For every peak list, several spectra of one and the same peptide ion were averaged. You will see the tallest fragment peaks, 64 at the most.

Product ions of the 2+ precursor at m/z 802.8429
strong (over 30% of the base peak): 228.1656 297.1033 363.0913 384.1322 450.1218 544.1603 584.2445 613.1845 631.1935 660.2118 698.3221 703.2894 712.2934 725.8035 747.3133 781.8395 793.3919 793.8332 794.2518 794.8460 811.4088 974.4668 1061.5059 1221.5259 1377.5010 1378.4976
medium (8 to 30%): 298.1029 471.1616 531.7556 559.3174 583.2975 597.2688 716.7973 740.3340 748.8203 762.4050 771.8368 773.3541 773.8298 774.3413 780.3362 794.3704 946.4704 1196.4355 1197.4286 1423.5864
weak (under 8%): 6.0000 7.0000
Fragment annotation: 297.1033 -> y2 +DY; 384.1322 -> y3 +S; 544.1603 -> y4 +C(+57.02); 631.1935 -> y5 +S; 794.2518 -> y6 +Y; 1377.5010 -> y11; 228.1656 -> b2 +VK; 583.2975 -> b5 +PEE; 698.3221 -> b6 +D; 811.4088 -> b7 +I; 974.4668 -> b8 +Y; 1061.5059 -> b9 +S; 1221.5259 -> b10 +C(+57.02); 1423.5864 -> b12 +SD; 712.2934 -> b12(2+); 613.1845 -> y5-18; 793.3919 -> b7-18; 794.3704 -> b7-17; 703.2894 -> b12-18(2+); 946.4704 -> a8; 793.8332 -> precursor-18(2+); 363.0913 -> internal-C(+57.02)SD; 450.1218 -> internal-SC(+57.02)SD; 471.1616 -> internal-PEED; 584.2445 -> internal-PEEDI; 747.3133 -> internal-PEEDIY; 298.1029 -> y2+i; 1378.4976 -> y11+i
Plausible peptides: {"VKPEEDIYSC(+57.02)SDY": "99%"}
Molecular formula: C69H101N15O27S | Calculated monoisotopic mass: 1603.6712 Da | Backbone bonds with an ion: 9 of 12 | Order not fixed by the main ion series: V1-K2, P3-E5

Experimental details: Source species: Zea mays. Fragmentation technique: CID.